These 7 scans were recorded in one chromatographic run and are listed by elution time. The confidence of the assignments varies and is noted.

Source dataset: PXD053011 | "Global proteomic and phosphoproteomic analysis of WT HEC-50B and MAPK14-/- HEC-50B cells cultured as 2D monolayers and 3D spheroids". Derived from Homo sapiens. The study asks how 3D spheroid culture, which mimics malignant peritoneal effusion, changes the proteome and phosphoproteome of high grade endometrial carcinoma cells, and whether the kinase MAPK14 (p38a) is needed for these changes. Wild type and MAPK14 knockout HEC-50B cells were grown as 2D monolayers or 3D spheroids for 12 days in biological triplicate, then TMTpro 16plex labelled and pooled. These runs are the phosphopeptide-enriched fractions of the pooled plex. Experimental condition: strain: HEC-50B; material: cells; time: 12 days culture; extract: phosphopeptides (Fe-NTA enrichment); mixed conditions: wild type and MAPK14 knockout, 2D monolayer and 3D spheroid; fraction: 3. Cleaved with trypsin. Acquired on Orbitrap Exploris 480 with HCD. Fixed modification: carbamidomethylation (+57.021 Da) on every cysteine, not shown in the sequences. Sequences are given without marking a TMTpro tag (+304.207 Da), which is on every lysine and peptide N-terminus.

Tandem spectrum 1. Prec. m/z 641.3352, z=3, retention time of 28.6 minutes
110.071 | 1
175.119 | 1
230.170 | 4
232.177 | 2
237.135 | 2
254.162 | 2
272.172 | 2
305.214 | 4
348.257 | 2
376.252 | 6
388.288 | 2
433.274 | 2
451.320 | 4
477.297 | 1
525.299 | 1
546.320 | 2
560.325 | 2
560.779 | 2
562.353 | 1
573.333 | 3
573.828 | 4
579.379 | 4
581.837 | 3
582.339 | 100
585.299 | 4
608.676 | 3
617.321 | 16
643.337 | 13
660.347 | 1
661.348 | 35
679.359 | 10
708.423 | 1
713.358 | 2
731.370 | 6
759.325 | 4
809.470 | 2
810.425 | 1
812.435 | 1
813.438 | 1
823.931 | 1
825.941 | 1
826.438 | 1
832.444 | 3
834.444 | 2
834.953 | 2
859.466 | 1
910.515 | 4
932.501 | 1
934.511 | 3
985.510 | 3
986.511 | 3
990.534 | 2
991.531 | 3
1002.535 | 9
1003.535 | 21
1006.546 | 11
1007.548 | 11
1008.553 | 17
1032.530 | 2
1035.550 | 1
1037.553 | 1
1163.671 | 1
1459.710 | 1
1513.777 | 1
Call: ATS[+79.9663]DPRTTEQK, probability 98%
Peaks accounted for:
582.339 y7 2+
661.348 b4-H3PO4
376.252 b1
305.214 whole tag
451.320 y1
573.828 y7-NH3 2+
759.325 b4
579.379 y2
910.515 y5
585.299 int(PRTTE)
608.676 parent-H3PO4 3+
573.333 y7-H2O 2+
713.358 int(PRTTEQ)
546.320 b3-H3PO4
254.162 int(PR)
809.470 y4
348.257 a1
708.423 y3
1163.671 y7
477.297 b2
562.353 y2-NH3
525.299 y6-NH3 2+

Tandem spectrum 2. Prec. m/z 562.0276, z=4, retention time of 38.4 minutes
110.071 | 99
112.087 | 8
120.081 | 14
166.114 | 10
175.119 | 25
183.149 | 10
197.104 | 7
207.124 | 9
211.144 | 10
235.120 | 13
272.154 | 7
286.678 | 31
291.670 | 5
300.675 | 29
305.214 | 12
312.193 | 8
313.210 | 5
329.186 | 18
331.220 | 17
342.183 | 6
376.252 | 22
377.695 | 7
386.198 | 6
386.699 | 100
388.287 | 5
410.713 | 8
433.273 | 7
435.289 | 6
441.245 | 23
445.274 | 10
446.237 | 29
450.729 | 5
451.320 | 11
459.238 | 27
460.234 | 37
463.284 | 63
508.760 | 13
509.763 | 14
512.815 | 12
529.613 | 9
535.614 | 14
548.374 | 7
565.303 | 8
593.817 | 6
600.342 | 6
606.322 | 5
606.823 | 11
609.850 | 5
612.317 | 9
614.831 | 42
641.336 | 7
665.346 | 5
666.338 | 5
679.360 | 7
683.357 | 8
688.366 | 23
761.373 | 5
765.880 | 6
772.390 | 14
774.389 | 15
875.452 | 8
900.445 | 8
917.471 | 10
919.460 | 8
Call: ASHGDFPLTPHAS[+79.9663]PDRR, probability 99%
Peaks accounted for:
386.699 b5 2+
110.071 immonium H
463.284 b2
614.831 y11-H3PO4 2+
460.234 b6 2+
300.675 b3 2+
459.238 y8-H3PO4 2+
175.119 y1
688.366 y12-H3PO4 2+
376.252 b1
329.186 b4 2+
331.220 y2
774.389 y14-H3PO4 2+
772.390 b5
120.081 immonium F
509.763 y9-H3PO4 2+
235.120 int(PH)
508.760 b7 2+
305.214 whole tag
606.823 b9-H2O 2+
183.149 int(PL-CO)
166.114 y2 2+
445.274 b2-H2O
917.471 y8-H3PO4
211.144 int(PL)
612.317 y5-H3PO4
207.124 int(PH-CO)
919.460 b6
683.357 y6-H3PO4
312.193 int(PLT)
410.713 y7-H3PO4 2+
112.087 immonium R-NH3
565.303 b8 2+
272.154 y4 2+
377.695 b5-H2O 2+
435.289 a2
342.183 y6-H3PO4 2+
600.342 b3
313.210 y2-H2O
291.670 b3-H2O 2+

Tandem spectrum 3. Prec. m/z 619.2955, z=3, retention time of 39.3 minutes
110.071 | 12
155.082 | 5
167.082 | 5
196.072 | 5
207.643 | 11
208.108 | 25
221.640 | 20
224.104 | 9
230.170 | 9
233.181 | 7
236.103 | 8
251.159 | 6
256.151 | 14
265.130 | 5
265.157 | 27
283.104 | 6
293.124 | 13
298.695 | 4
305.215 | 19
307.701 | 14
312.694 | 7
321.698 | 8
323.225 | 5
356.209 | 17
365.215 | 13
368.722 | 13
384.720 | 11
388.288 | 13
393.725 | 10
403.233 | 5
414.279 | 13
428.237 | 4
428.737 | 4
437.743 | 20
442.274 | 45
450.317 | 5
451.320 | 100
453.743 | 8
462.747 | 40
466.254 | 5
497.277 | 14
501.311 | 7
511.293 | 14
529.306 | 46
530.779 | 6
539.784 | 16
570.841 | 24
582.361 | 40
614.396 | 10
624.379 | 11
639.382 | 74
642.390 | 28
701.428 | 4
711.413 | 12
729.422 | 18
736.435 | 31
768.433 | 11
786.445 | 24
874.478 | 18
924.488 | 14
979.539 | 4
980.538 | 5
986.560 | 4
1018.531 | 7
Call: HSLSGS[+79.9663]S[+79.9663]PGMK, probability 98%
Peaks accounted for:
451.320 y1
639.382 y3
529.306 b2
442.274 b1
582.361 y2
736.435 y4
642.390 b3
265.157 b2 2+
786.445 b5
221.640 b1 2+
305.215 whole tag
729.422 b4
356.209 b4-H2O 2+
256.151 b2-H2O 2+
511.293 b2-H2O
368.722 y4 2+
414.279 a1
365.215 b4 2+
110.071 immonium H
711.413 b4-H2O
768.433 b5-H2O
384.720 b5-H2O 2+
624.379 b3-H2O
614.396 a3
393.725 b5 2+
321.698 b3 2+
501.311 a2
312.694 b3-H2O 2+
155.082 int(PG)
403.233 y5-H3PO4 2+
428.737 b6-H3PO4 2+ isotope
701.428 a4
428.237 b6-H3PO4 2+

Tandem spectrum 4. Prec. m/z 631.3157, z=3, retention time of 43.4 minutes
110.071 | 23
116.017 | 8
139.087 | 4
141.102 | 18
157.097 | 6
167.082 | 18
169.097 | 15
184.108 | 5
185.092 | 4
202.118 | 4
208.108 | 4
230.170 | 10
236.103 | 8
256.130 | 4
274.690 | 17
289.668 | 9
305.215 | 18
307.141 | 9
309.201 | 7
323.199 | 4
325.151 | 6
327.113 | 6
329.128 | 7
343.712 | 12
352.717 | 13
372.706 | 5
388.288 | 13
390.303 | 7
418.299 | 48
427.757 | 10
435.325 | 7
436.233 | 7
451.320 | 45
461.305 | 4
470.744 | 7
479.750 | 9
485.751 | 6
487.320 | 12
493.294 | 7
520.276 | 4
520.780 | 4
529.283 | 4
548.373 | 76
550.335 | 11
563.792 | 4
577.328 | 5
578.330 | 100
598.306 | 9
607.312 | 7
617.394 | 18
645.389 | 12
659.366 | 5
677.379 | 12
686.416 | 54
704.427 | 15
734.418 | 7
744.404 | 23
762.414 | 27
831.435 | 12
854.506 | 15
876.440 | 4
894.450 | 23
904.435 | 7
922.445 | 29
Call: LCPSCPASS[+79.9663]PK, probability 98%
Peaks accounted for:
578.330 b2
548.373 y2
418.299 b1
451.320 y1
922.445 b5
762.414 b4
744.404 b4-H2O
894.450 a5
617.394 y3-H3PO4
305.215 whole tag
167.082 int(PS-H2O)
141.102 int(PA-CO)
274.690 y2 2+
169.097 int(PA)
704.427 y4-H3PO4
352.717 y4-H3PO4 2+
550.335 a2
390.303 a1
309.201 y3-H3PO4 2+
904.435 b5-H2O
734.418 a4
329.128 int(CPA)
157.097 int(PS-CO)
485.751 y6 2+
185.092 int(PS)
256.130 int(PAS)

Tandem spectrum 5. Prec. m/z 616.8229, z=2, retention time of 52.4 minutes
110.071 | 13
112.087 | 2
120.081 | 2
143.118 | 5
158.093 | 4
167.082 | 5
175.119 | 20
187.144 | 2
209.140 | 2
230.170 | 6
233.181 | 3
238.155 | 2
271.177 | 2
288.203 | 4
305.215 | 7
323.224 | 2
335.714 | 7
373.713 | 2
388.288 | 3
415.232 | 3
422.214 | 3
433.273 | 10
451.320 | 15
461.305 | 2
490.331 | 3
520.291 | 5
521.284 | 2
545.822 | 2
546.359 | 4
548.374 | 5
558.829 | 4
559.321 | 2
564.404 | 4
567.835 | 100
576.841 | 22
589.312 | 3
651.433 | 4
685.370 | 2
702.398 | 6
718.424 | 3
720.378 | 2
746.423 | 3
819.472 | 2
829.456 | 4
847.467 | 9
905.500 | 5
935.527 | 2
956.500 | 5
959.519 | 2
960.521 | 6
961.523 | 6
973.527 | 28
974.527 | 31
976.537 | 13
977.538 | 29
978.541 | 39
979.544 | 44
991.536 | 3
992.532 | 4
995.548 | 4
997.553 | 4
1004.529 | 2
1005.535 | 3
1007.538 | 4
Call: QLS[+79.9663]MTLR, probability 99%
Peaks accounted for:
567.835 parent-H3PO4 2+
175.119 y1
433.273 b1
847.467 b5-H3PO4
305.215 whole tag
702.398 y6-H3PO4
520.291 y4
158.093 y1-NH3
546.359 b2
288.203 y2
746.423 b4-H3PO4
589.312 y5-H3PO4
112.087 immonium R-NH3
271.177 y2-NH3

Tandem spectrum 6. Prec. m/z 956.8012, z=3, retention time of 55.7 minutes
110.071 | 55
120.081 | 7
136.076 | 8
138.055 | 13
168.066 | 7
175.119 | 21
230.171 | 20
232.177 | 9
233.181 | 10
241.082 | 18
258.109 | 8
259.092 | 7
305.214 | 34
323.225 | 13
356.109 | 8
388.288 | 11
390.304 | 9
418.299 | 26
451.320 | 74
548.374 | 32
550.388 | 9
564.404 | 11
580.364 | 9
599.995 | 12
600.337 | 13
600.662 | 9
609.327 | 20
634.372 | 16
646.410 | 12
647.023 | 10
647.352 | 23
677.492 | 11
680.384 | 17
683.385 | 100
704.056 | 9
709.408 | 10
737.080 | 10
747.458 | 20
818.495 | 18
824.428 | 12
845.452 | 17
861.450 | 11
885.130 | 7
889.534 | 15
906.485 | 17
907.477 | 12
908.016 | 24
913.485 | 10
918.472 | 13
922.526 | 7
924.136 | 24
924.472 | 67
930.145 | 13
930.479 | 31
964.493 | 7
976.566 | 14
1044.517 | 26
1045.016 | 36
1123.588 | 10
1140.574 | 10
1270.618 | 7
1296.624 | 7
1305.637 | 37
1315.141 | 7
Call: LSELAASTS[+79.9663]VQEQNTTDEEK, probability 50%; LSELAAST[+79.9663]SVQEQNTTDEEK, probability 25%; LSELAASTSVQEQNTT[+79.9663]DEEK, probability 5%
These differ only in where the modification sits.
Peaks accounted for, taking the likeliest candidate:
451.320 y1
305.214 whole tag
418.299 b1
747.458 b4
818.495 b5
634.372 b3
889.534 b6
976.566 b7
907.477 y5-H2O
824.428 y4
709.408 y3
1140.574 y7
580.364 y2
390.304 a1

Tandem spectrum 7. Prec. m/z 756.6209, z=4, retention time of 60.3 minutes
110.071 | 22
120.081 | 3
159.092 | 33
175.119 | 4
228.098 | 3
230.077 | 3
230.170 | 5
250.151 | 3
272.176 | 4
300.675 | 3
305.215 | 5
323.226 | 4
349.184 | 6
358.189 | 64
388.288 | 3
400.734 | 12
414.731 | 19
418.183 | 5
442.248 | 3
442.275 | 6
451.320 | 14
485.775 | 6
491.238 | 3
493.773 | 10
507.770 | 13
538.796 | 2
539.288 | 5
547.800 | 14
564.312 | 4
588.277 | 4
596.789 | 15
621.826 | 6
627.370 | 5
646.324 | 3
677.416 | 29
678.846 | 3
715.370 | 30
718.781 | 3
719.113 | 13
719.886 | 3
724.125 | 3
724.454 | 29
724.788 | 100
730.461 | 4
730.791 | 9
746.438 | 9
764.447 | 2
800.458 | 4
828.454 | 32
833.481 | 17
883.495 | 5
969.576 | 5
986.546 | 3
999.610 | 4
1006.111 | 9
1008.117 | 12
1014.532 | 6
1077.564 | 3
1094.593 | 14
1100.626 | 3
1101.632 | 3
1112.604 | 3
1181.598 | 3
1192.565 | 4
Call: HGTDLWIDNMSSAVPNHS[+79.9663]PEK, probability 99%
Peaks accounted for:
358.189 b4 2+
159.092 immonium W
828.454 b5
715.370 b4
677.416 y3
110.071 immonium H
414.731 b5 2+
596.789 y7 2+
451.320 y1
547.800 y7-H3PO4 2+
1094.593 y7-H3PO4
507.770 b6 2+
746.438 y4-H3PO4
1014.532 b6
349.184 b4-H2O 2+
442.275 b1
621.826 b8 2+
305.215 whole tag
883.495 y5-H3PO4
564.312 b7 2+
800.458 a5
1192.565 y7
588.277 y7-NH3 2+
300.675 b3 2+
230.077 int(DN)
442.248 y5-H3PO4 2+
719.886 y11-H3PO4 2+
491.238 y5 2+
678.846 b9 2+
250.151 b2 2+
646.324 y8 2+
986.546 a6